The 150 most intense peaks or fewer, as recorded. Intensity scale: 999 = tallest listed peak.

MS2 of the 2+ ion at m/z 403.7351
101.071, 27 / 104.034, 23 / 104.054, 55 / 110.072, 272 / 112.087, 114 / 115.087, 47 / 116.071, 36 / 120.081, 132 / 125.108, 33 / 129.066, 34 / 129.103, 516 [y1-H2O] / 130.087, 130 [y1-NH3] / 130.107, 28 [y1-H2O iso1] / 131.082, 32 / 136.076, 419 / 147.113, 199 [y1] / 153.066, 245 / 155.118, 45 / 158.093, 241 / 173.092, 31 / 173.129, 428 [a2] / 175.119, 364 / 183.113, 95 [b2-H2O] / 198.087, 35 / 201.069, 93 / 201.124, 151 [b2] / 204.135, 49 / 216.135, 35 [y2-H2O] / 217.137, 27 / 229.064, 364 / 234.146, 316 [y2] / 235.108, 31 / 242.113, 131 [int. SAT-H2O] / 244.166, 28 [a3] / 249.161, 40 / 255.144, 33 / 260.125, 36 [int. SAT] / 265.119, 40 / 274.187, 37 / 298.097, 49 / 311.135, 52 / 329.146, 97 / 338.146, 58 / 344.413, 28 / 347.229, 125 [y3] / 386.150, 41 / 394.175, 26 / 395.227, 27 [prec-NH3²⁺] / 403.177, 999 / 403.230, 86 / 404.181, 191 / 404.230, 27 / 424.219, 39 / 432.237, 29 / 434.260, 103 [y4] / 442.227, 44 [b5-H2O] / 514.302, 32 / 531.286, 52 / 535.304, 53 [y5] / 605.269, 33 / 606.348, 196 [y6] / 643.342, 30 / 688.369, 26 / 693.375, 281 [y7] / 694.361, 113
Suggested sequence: LSATSLSK
Estimated confidence: 99%
Calculated mass: 805.4545 Da | Precursor error: +1.4 ppm | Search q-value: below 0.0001 | Organism: Neurospora crassa | Precursor neutral mass: 805.456 Da | Order taken from the database: none

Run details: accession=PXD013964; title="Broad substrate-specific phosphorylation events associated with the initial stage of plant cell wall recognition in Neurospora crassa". Sample from Neurospora crassa. The sample: strain: FGSC 2489; genotype: wild type; medium: Vogel's salts, pre-grown on 2% sucrose; treatment: D-galacturonic acid + L-rhamnose; dose: 1 mM each; time: 2 minute. Proteolysis was carried out with trypsin. The mass spectrometer used for acquisition was Q Exactive.